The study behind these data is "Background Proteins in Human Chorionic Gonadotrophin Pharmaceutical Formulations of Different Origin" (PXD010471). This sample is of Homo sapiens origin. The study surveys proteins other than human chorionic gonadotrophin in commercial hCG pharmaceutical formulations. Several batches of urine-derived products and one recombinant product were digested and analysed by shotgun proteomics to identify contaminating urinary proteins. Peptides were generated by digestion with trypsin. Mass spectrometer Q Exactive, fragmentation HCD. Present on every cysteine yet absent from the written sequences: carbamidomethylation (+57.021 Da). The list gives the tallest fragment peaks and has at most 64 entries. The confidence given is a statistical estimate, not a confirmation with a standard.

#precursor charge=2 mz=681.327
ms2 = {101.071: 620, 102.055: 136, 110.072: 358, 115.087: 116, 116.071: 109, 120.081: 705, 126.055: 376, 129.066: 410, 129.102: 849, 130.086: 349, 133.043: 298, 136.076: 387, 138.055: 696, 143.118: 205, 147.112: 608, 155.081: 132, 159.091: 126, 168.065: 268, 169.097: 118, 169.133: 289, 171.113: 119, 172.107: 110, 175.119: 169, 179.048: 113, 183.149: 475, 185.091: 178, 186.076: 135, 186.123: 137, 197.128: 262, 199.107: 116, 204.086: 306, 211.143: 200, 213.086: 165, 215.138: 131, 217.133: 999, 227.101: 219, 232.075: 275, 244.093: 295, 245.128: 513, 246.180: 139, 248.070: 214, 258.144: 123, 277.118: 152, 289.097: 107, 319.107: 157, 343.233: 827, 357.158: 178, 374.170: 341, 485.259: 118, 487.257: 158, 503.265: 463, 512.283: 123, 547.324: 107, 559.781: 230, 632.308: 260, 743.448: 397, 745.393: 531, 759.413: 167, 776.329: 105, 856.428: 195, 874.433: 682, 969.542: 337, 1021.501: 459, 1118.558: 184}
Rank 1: AGDPFELECPVK
Assignment confidence: 99%
Modifications: only the fixed ones; Source protein: B- and T-lymphocyte attenuator (BTLA, Q7Z6A9); Protein positions: 50-61; Taxon: Homo sapiens; Observed mass: 1360.639 Da; Specificity: one end was not made by the enzyme; Stretches of unproven order: A1-G2
Fragment assignments: 101.071: a2; 102.055: Imm-E; 120.081: Imm-F; 129.066: b2; 129.102: y1-H2O; 130.086: y1-NH3; 133.043: Imm-C(cam); 147.112: y1; 244.093: b3; 246.180: y2; 343.233: y3; 357.158: internal-CPV; 374.170: internal-PFE; 487.257: internal-PFEL; 503.265: y4; 559.781: y9^2; 632.308: y5; 745.393: y6; 776.329: internal-PFELEC; 856.428: y7-H2O; 874.433: y7; 1021.501: y8; 1118.558: y9